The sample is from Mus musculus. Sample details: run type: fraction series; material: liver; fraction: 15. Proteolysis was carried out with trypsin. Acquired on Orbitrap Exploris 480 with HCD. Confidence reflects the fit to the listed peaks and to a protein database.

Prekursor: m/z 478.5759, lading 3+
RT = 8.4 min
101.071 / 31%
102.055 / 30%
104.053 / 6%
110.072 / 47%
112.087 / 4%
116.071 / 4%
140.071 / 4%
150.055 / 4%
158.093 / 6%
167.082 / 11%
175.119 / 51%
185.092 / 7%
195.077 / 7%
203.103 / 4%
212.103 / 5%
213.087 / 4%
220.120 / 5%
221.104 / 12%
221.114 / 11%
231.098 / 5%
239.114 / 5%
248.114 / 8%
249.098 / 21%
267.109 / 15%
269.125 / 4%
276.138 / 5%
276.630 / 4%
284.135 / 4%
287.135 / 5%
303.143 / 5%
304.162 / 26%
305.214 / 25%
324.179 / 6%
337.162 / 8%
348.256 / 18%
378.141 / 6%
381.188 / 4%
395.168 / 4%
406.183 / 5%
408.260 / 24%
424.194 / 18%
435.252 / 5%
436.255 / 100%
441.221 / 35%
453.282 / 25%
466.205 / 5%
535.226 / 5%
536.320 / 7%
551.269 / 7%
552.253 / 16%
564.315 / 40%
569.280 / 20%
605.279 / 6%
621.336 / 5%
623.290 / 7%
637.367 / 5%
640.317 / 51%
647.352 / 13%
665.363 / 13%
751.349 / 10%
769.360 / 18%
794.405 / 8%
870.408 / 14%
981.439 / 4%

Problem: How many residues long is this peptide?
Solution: 9 residues long.

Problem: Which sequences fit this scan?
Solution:
  [TMTpro]-MQTEAQHER (high)

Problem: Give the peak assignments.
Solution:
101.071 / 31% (imm(Q))
102.055 / 30% (imm(E))
104.053 / 6% (imm(M))
110.072 / 47% (imm(H))
112.087 / 4% (imm(R-NH3))
116.071 / 4% (none)
140.071 / 4% (none)
150.055 / 4% (none)
158.093 / 6% (y1-NH3)
167.082 / 11% (none)
175.119 / 51% (y1)
185.092 / 7% (none)
195.077 / 7% (none)
203.103 / 4% (internal-TE-CO)
212.103 / 5% (none)
213.087 / 4% (internal-TE-H2O)
220.120 / 5% (none)
221.104 / 12% (none)
221.114 / 11% (y3²⁺)
231.098 / 5% (internal-TE)
239.114 / 5% (internal-HE-CO)
248.114 / 8% (none)
249.098 / 21% (internal-HE-H2O)
267.109 / 15% (internal-HE)
269.125 / 4% (none)
276.138 / 5% (y4-H2O²⁺)
276.630 / 4% (y4-NH3²⁺)
284.135 / 4% (none)
287.135 / 5% (y2-NH3)
303.143 / 5% (none)
304.162 / 26% (y2)
305.214 / 25% (tag ion)
324.179 / 6% (none)
337.162 / 8% (internal-AQH)
348.256 / 18% (none)
378.141 / 6% (none)
381.188 / 4% (none)
395.168 / 4% (internal-QHE)
406.183 / 5% (none)
408.260 / 24% (a1)
424.194 / 18% (y3-NH3)
435.252 / 5% (none)
436.255 / 100% (b1)
441.221 / 35% (y3)
453.282 / 25% (none)
466.205 / 5% (internal-EAQH)
535.226 / 5% (none)
536.320 / 7% (a2)
551.269 / 7% (y4-H2O)
552.253 / 16% (y4-NH3)
564.315 / 40% (b2)
569.280 / 20% (y4)
605.279 / 6% (none)
621.336 / 5% (none)
623.290 / 7% (y5-NH3)
637.367 / 5% (a3)
640.317 / 51% (y5)
647.352 / 13% (b3-H2O)
665.363 / 13% (b3)
751.349 / 10% (y6-H2O)
769.360 / 18% (y6)
794.405 / 8% (b4)
870.408 / 14% (y7)
981.439 / 4% (y8-NH3)

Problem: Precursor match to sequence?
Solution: Theoretical m/z 478.5757; mass error +0.4 ppm.

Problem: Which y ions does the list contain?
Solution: y1, y2, y3, y4, y5, y6 and y7.